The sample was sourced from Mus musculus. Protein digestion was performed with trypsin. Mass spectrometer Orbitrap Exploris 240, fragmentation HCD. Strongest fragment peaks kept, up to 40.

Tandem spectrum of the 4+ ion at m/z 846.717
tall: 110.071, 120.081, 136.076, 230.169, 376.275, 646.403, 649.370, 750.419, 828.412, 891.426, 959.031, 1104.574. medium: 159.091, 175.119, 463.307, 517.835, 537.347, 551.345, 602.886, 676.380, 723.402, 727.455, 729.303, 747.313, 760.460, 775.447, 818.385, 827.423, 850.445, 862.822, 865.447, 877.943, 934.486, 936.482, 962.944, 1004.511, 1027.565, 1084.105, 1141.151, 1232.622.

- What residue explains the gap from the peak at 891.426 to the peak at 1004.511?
  The gap comes to 113.085. The residue that fits is leucine or isoleucine (L/I), residue mass 113.084.

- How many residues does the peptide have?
  The peptide is 24 residues long.

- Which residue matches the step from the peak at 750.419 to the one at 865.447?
  They sit 115.028 apart, and that matches asparagine (N) with deamidation (residue mass 115.027).

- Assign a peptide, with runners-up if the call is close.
  [TMT6plex]-LIC[Carbamidomethyl]C[Carbamidomethyl]DILDVLDK[TMT6plex]HLIPAAN[Deamidated]TGESK[TMT6plex] - 99%

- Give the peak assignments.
  110.07 imm. H | 230.17 tag ion | 376.28 y1 | 463.31 y2 | 649.37 y4 | 750.42 y5 | 865.45 y6 | 891.43 b5 | 936.48 y7 | 959.03 b12(2+) | 1004.51 b6 | 1027.57 b13(2+) | 1084.11 b14(2+) | 1104.57 y9 | 1232.62 b8

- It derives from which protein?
  14-3-3 protein epsilon (Ywhae, P62259), residues 95 to 118.

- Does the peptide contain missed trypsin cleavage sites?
  The count is 1, after K12.

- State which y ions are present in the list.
  y1, y2, y4, y5, y6, y7 and y9.

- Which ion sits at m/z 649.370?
  Ion y4 is the peak at m/z 649.370: the last 4 residues (GESK), charge 1+.